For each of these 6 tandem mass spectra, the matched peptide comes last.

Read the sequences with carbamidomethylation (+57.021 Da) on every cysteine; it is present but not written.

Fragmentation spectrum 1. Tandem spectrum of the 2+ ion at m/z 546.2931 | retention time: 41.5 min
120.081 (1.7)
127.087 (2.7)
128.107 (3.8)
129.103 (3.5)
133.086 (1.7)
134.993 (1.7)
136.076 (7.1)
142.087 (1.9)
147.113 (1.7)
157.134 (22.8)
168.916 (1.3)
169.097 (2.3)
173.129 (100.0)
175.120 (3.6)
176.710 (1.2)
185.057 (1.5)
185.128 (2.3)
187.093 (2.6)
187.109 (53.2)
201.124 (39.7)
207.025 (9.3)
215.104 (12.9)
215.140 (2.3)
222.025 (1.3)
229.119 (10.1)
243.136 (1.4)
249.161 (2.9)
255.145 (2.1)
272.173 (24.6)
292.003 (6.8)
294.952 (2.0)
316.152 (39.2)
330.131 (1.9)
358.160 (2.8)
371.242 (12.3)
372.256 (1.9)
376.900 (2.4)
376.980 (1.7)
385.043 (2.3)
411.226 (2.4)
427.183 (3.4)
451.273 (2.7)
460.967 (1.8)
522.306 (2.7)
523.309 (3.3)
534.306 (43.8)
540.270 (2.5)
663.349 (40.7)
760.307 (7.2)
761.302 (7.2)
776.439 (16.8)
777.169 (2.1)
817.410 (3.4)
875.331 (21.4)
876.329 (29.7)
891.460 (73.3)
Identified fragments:
175.12 → y1 +R
272.17 → y2 +P
371.24 → y3 +V
534.31 → y4 +Y
663.35 → y5 +E
776.44 → y6 +L
891.46 → y7 +D
201.12 → b2 +SI
316.15 → b3 +D
255.15 → y2-NH3
411.23 → b4-H2O
540.27 → b5-H2O
173.13 → a2
215.14 → internal LE-CO
229.12 → internal ID
243.14 → internal LE
358.16 → internal DLE
136.08 → immonium Y
Interpretation: SIDLEYVPR (firm)
Precursor mass error: +5.3 ppm
Protein: Leucine-rich repeat and immunoglobulin-like domain-containing nogo receptor-interacting protein 2 (LINGO2, Q7L985)

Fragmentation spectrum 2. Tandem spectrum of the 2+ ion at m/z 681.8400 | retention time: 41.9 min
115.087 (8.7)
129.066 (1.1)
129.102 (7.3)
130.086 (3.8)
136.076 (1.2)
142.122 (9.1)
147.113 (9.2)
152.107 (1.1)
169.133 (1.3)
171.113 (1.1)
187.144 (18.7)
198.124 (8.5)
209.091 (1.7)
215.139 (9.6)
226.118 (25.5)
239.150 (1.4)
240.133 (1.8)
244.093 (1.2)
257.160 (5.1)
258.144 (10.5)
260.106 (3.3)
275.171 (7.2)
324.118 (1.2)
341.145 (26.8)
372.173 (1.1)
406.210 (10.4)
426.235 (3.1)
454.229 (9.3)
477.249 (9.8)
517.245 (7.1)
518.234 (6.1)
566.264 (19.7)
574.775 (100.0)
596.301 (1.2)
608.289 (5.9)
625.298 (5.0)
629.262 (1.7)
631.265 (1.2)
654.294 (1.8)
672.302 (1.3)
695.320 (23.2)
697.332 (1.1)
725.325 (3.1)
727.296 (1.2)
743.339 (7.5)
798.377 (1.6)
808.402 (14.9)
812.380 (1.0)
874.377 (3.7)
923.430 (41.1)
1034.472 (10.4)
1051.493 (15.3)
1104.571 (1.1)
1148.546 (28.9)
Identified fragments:
147.11 → y1 +K
275.17 → y2 +Q
406.21 → y3 +M
477.25 → y4 +A
608.29 → y5 +M
695.32 → y6 +S
808.40 → y7 +L
923.43 → y8 +D
1051.49 → y9 +Q
1148.55 → y10 +P
574.78 → y10++
625.30 → y11++ +T
215.14 → b2 +IT
129.10 → y1-H2O
130.09 → y1-NH3
257.16 → y2-H2O
258.14 → y2-NH3
1034.47 → y9-NH3
517.25 → y9-H2O++
566.26 → y10-NH3++
187.14 → a2
198.12 → internal PQ-CO
226.12 → internal PQ
244.09 → internal QD
260.11 → internal MQ
341.15 → internal PQD
454.23 → internal PQDL
672.30 → internal PQDLSM
Interpretation: ITPQDLSMAMQK (firm)
Precursor mass error: -2.1 ppm
Protein: Nucleoporin p58/p45 (NUP58, Q9BVL2)

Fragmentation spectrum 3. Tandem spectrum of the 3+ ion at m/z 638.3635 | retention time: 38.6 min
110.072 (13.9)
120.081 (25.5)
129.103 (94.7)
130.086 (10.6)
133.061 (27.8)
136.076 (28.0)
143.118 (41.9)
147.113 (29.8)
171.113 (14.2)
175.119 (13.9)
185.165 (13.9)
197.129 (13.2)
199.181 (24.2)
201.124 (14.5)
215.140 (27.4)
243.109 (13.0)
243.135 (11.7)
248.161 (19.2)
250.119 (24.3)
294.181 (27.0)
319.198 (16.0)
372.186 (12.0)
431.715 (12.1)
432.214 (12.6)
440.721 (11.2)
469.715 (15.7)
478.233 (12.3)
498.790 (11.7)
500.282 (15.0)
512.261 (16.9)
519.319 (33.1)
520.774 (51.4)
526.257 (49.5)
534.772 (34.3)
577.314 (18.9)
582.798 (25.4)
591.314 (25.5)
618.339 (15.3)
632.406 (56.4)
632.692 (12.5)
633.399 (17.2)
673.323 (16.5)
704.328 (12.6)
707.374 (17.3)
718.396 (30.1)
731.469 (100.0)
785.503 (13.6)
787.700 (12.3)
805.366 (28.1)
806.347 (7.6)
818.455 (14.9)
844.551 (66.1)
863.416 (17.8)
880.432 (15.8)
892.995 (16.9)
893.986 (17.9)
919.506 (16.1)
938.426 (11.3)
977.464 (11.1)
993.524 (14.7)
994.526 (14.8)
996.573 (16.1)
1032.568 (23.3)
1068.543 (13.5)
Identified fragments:
147.11 → y1 +K
248.16 → y2 +T
319.20 → y3 +A
519.32 → y5 +TV
632.41 → y6 +L
731.47 → y7 +V
844.55 → y8 +L
372.19 → b4
500.28 → b5 +K
478.23 → b9++
1068.54 → b10 +L
534.77 → b10++
591.31 → b11++ +L
129.10 → y1-H2O
130.09 → y1-NH3
201.12 → y4-NH3++
938.43 → b9-NH3
469.72 → b9-NH3++
526.26 → b10-NH3++
582.80 → b11-NH3++
Interpretation: KGDAKPEDNLLVLTVATK isolated at M+1 (good)
Protein: Procollagen-lysine,2-oxoglutarate 5-dioxygenase 1 (PLOD1, Q02809)

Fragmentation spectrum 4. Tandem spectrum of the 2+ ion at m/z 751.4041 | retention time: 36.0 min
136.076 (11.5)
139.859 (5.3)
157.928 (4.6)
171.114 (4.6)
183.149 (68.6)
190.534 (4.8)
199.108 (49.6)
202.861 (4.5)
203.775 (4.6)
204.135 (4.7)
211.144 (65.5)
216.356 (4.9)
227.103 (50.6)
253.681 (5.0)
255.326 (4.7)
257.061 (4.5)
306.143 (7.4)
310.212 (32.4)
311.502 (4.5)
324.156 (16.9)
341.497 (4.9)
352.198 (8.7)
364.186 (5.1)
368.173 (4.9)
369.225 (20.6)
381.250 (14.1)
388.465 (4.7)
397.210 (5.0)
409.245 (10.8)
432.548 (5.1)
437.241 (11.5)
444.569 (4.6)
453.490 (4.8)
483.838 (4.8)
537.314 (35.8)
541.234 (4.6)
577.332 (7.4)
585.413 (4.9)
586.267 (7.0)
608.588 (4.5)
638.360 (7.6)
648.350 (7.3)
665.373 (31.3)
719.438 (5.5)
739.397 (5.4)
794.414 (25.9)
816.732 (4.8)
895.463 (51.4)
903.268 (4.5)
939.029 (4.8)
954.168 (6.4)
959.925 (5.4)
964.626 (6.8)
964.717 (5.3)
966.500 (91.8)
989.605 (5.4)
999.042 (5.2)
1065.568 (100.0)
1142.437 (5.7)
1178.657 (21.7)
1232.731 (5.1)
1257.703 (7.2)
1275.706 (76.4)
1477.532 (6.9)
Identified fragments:
369.23 → y3 +PPR
537.31 → y5 +PA
665.37 → y6 +Q
794.41 → y7 +E
895.46 → y8 +T
966.50 → y9 +A
1065.57 → y10 +V
1178.66 → y11 +I
1275.71 → y12 +P
638.36 → y12++
227.10 → b2 +PE
324.16 → b3 +P
437.24 → b4 +I
352.20 → y3-NH3
648.35 → y6-NH3
1257.70 → y12-H2O
306.14 → b3-H2O
199.11 → a2
409.25 → a4
171.11 → internal VA
183.15 → internal PI-CO
211.14 → internal PI
310.21 → internal PIV
381.25 → internal PIVA
Interpretation: PEPIVATEQPAPPR (firm)
Precursor mass error: +0.0 ppm
Protein: Titin (TTN, Q8WZ42)

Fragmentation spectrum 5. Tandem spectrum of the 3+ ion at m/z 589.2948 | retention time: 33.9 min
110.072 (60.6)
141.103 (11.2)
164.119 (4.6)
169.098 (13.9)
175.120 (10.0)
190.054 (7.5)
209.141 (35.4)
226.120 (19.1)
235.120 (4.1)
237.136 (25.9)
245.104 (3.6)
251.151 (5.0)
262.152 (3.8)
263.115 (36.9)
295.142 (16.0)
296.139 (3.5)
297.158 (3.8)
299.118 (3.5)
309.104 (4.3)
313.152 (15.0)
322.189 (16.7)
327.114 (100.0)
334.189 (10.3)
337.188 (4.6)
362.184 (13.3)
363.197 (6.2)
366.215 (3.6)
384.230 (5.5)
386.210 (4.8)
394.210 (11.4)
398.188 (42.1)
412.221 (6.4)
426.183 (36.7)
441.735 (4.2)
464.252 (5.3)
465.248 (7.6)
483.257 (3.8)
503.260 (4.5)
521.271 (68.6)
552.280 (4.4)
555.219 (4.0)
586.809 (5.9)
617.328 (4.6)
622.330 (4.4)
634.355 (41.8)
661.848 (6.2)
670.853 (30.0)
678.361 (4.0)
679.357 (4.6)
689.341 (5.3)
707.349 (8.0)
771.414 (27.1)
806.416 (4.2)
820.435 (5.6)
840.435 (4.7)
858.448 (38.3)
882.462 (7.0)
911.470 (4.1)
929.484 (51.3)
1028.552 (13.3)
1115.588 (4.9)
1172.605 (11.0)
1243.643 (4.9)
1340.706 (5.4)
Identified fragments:
175.12 → y1 +R
262.15 → y2 +S
363.20 → y3 +T
464.25 → y4 +T
521.27 → y5 +G
634.36 → y6 +L
771.41 → y7 +H
386.21 → y7++
858.45 → y8 +S
929.48 → y9 +A
465.25 → y9++
1028.55 → y10 +V
1115.59 → y11 +S
1172.61 → y12 +G
586.81 → y12++
1243.64 → y13 +A
622.33 → y13++
1340.71 → y14 +P
670.85 → y14++
190.05 → b1 +[+42.0106]-M[+15.9949]
327.11 → b2 +H
426.18 → b3 +V
503.26 → y5-H2O
617.33 → y6-NH3
840.44 → y8-H2O
911.47 → y9-H2O
661.85 → y14-H2O++
263.12 → b2-CH4SO
309.10 → b2-H2O
362.18 → b3-CH4SO
299.12 → a2
398.19 → a3
141.10 → internal PA-CO
169.10 → internal PA
209.14 → internal HV-CO
226.12 → internal PAG
237.14 → internal HV
251.15 → internal HL
296.14 → internal ASH
313.15 → internal PAGS
334.19 → internal HVP
412.22 → internal PAGSV
483.26 → internal PAGSVA
110.07 → immonium H
Interpretation: [+42.0106]-M[+15.9949]HVPAGSVASHLGTTSR (firm)
Precursor mass error: +2.7 ppm
Protein: Tumor necrosis factor ligand superfamily member 8 (TNFSF8, P32971)

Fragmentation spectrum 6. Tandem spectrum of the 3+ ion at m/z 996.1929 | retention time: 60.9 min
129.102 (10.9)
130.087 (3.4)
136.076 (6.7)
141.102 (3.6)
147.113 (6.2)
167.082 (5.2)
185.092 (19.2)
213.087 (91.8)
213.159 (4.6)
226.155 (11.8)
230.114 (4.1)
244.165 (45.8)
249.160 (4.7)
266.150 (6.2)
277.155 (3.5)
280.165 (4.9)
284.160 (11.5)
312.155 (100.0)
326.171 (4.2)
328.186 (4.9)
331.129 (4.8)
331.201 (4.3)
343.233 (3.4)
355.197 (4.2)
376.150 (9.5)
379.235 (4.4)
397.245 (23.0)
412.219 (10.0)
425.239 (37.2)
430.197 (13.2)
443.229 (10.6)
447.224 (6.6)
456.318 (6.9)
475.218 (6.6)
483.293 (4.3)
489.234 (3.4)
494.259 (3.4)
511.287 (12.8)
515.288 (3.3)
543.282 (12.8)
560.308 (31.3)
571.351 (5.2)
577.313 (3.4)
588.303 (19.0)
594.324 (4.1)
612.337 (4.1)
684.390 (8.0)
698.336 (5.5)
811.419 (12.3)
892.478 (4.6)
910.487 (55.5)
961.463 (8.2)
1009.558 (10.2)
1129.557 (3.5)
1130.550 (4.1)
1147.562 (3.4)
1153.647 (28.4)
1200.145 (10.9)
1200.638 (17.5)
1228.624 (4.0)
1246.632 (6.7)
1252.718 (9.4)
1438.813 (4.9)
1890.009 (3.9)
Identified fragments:
147.11 → y1 +K
244.17 → y2 +P
343.23 → y3 +V
456.32 → y4 +L
571.35 → y5 +D
1153.65 → y10
1252.72 → y11 +V
1438.81 → y13 +SV
1200.15 → y22++
892.48 → y24+++ +LY
213.09 → b2 +PD
312.16 → b3 +V
425.24 → b4 +L
588.30 → b5 +Y
129.10 → y1-H2O
130.09 → y1-NH3
226.16 → y2-H2O
185.09 → a2
284.16 → a3
397.25 → a4
560.31 → a5
213.16 → internal VL
249.16 → internal LY-CO
277.16 → internal LY
326.17 → internal VPE
328.19 → internal DVL
355.20 → internal PEK
412.22 → internal PSLN
511.29 → internal PSLNV
612.34 → internal PSLNVT
698.34 → internal PEKLDD
136.08 → immonium Y
1200.64 → y22++ isotope
Interpretation: PDVLYPSLNVTSFDSVVPEKLDDLVPK (good)
Precursor mass error: -0.6 ppm
Protein: Alpha-1,3/1,6-mannosyltransferase ALG2 (ALG2, Q9H553)

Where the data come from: Organism: Homo sapiens. The fragments were produced by HCD.